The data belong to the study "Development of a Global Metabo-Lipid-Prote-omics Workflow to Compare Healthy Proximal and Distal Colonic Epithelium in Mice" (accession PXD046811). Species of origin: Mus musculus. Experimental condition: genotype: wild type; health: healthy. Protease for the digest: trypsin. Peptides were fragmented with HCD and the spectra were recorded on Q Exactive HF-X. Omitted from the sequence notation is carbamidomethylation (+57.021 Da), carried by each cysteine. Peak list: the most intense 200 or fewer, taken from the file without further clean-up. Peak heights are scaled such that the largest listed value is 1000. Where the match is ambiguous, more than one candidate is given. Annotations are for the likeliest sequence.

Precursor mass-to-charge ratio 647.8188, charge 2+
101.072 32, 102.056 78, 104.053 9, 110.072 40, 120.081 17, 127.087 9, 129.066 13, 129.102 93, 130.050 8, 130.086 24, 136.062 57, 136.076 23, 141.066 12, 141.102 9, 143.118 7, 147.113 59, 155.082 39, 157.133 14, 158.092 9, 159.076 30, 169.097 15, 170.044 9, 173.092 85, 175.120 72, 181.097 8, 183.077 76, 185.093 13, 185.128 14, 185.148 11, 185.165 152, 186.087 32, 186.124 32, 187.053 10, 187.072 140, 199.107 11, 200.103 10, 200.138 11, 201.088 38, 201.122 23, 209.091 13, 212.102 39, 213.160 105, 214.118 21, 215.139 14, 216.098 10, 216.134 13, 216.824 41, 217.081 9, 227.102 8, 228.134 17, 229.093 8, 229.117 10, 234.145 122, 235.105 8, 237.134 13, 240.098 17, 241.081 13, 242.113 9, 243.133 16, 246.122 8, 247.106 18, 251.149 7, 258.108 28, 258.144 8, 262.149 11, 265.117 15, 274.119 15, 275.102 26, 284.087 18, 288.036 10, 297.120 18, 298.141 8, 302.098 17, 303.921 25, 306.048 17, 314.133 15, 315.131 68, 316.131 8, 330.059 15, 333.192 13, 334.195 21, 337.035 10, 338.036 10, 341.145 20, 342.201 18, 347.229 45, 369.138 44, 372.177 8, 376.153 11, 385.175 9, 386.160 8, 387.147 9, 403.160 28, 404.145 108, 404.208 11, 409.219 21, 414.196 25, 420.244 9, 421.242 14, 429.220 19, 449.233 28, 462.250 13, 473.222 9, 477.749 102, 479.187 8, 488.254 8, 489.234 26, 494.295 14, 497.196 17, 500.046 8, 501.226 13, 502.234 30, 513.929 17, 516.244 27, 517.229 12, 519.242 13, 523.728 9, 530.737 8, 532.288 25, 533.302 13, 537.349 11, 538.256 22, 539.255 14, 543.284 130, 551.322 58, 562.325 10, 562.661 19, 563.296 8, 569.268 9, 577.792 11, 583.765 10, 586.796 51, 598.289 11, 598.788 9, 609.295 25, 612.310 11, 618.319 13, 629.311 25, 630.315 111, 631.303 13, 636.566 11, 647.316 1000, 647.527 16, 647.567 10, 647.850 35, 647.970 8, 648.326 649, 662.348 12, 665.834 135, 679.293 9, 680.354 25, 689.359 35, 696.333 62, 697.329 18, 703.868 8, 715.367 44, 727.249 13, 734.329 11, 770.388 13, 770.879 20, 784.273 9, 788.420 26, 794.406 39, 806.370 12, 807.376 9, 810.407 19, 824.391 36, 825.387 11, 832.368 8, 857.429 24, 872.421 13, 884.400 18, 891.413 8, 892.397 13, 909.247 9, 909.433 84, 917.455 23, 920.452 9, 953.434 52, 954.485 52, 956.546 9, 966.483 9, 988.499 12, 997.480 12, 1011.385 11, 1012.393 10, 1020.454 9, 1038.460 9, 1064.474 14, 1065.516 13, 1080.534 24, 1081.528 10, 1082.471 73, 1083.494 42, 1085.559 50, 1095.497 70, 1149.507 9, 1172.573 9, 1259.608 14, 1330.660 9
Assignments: y1 (175.120); y2 (262.149); y3 (409.219); y4 (538.256); y5 (609.295); y6 (696.333); y7 (824.391); y8 (953.434); y9 (1082.471); y10 2+ (598.289); b2 (213.160); b3 (342.201); y1-NH3 (158.092); y6-NH3 (679.293); y7-H2O (806.370); y9-H2O (1064.474); a2 (185.165); Imm-Q (101.072); Imm-E (102.056); Imm-F (120.081); y4 M+1 (539.255); y10 2+ M+1 (598.788); y7-H2O M+1 (807.376); y7 M+1 (825.387)
Hits: {"VLEEQSAEFSR": "near certain"}
Mods: none
Chemical formula: C55H87N15O21
Monoisotopic mass: 1293.6201 Da
Error: +2.3 ppm
Share of listed intensity explained: 13%
Probably mixed in: EAGEDNEGFLSK, charge 2, m/z 648.29; its peaks: y1 (147.113); b2 (201.088); y2 (234.145); b3 (258.108); y3 (347.229); y4 (494.295); y5 (551.322); y7 (794.406); y8 (909.433); y10 (1095.497)